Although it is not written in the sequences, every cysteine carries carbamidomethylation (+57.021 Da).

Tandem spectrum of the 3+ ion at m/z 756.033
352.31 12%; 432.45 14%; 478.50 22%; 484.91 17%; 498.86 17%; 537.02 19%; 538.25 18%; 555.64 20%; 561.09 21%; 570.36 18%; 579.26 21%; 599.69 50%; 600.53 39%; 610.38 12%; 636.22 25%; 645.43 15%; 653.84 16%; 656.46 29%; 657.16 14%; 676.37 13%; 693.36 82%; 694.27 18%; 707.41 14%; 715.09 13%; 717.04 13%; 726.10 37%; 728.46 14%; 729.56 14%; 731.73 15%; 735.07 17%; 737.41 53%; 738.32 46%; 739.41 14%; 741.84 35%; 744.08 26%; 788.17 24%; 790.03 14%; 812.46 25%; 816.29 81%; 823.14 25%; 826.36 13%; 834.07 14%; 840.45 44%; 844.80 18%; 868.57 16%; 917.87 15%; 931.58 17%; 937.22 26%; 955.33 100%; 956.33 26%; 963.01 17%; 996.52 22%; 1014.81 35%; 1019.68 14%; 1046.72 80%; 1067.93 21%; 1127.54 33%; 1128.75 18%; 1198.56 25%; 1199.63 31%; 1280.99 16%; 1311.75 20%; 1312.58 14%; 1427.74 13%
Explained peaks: 498.86 b10-H2O(2+), 570.36 y10(2+), 579.26 y4, 599.69 b12(2+), 636.22 y5, 656.46 b13(2+), 693.36 y6, 694.27 y6+i, 726.10 y13(2+), 790.03 y14(2+), 816.29 b8 or b16(2+), 840.45 y7, 844.80 b17(2+), 917.87 b18(2+), 937.22 y8-H2O, 955.33 y8, 956.33 y8+i, 996.52 b10-H2O, 1046.72 b20(2+), 1127.54 b11, 1198.56 b12, 1311.75 b13, 1312.58 b13+i
ID: IPSAVGYQPTLAIDM(ox)GGM(ox)QER
Certainty: 99%
PTMs: oxidation on M15 and oxidation on M18
Molecular formula: C96H156N26O33S2
Calculated mass: 2265.0770 Da
Share of listed intensity explained: 50%
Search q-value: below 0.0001
Neutral mass: 2265.077 Da

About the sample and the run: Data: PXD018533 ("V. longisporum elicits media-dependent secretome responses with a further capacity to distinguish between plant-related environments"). Sample origin: Verticillium longisporum. Conditions of this sample: strain: Vl43; material: culture supernatant (exoproteome); medium: simulated xylem medium; time: 4 days in test medium after 4 days pre-culture. Digestion: trypsin. The spectra come from LTQ Orbitrap Velos, and fragmentation was by CID. Fragments were measured at unit resolution, so match them within 0.5 m/z.